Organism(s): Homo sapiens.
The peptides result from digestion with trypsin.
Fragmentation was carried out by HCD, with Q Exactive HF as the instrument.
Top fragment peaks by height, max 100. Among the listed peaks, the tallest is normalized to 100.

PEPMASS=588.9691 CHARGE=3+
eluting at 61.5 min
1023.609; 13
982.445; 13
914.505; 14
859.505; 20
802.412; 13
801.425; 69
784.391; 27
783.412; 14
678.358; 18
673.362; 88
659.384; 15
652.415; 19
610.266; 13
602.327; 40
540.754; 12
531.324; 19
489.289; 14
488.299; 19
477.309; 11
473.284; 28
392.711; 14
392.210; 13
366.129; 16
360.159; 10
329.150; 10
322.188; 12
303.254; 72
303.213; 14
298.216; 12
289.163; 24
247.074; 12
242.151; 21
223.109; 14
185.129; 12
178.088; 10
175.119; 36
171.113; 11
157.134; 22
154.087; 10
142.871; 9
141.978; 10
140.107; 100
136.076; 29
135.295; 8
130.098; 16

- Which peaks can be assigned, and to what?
  175.119 (y1), 289.163 (y2), 473.284 (y3), 602.327 (y4), 673.362 (y5), 801.425 (y6), 914.505 (y7), 366.129 (b3), 783.412 (y6-H2O), 784.391 (y6-NH3), 392.210 (y6-H2O++), 223.109 (a2), 157.134 (int(AI-CO)), 171.113 (int(VA)), 185.129 (int(AI)), 242.151 (int(IQ)), 247.074 (int(DM)), 360.159 (int(DMI)), 136.076 (Imm-Y)

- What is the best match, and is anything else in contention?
  YSDMIVAAIQAEK(prop)NR
Confidence: 0.90

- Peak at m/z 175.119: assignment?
  The peak at m/z 175.119 is y1: the last residue (R), charge 1+.